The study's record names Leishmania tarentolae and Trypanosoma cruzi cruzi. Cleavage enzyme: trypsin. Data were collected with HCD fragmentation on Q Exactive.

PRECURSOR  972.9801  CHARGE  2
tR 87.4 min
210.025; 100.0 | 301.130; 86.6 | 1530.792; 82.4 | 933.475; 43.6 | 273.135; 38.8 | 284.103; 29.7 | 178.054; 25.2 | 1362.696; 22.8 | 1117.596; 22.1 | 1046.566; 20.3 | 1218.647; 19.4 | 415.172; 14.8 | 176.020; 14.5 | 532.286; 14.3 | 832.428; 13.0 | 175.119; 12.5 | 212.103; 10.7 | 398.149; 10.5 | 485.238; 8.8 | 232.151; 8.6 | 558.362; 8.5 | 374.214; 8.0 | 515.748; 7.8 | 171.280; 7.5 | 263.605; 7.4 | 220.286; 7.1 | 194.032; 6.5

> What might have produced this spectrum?
NWNPAGSTAITTQASAGAAR, probability 99%

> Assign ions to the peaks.
y1 175.119, internal NP 212.103, a2 273.135, b2-NH3 284.103, b2 301.130, y4 374.214, b3-NH3 398.149, b3 415.172, internal PAGSTA 485.238, y6 532.286, y9 832.428, y10 933.475, y11 1046.566, y12 1117.596, y13 1218.647, y15 1362.696, y17 1530.792

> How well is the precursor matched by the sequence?
m/z calculated: 972.9798. Resulting error: +0.4 ppm.